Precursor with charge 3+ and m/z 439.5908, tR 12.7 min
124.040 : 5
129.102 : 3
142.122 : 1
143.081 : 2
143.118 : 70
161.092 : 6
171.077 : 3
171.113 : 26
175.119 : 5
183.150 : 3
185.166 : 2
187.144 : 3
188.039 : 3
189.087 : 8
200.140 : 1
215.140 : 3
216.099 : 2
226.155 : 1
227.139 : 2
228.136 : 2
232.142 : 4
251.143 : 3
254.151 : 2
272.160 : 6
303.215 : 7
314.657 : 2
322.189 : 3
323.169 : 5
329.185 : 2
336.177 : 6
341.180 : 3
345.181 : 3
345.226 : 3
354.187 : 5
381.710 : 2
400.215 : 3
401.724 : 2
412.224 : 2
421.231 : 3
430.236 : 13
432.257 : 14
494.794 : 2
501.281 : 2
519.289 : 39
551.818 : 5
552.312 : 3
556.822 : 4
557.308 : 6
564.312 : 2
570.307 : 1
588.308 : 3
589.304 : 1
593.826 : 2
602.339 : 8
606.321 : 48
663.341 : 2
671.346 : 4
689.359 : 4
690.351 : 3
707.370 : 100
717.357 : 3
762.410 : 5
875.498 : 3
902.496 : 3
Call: LTNLLSEKDKR
Est. probability: 90%
Lower-ranked matches: none
Molecular formula: C56H101N17O19
Theoretical neutral mass: 1315.7460 Da
Error: +3.5 ppm
Bonds covered: 7 of 10
Protein match: Radical SAM core domain-containing protein (MMP1086, Q6LYA5)
Species: Methanococcus maripaludis
Precursor neutral mass: 1315.751 Da
Residues whose order the peaks leave open: S6-D9
Assignments: [(175.119, "y1+"), (187.144, "a2+"), (215.140, "b2+"), (303.215, "y2+"), (329.185, "b3+"), (381.710, "y6++"), (494.794, "y8++"), (551.818, "y9++"), (593.826, "y10-NH3++"), (602.339, "y10++"), (762.410, "y6+"), (875.498, "y7+")]

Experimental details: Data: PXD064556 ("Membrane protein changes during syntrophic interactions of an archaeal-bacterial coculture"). The study's record names Nitratidesulfovibrio vulgaris str. Hildenborough and Methanococcus maripaludis S2. Cleaved with trypsin. Mass spectrometer Orbitrap Exploris 480, fragmentation HCD.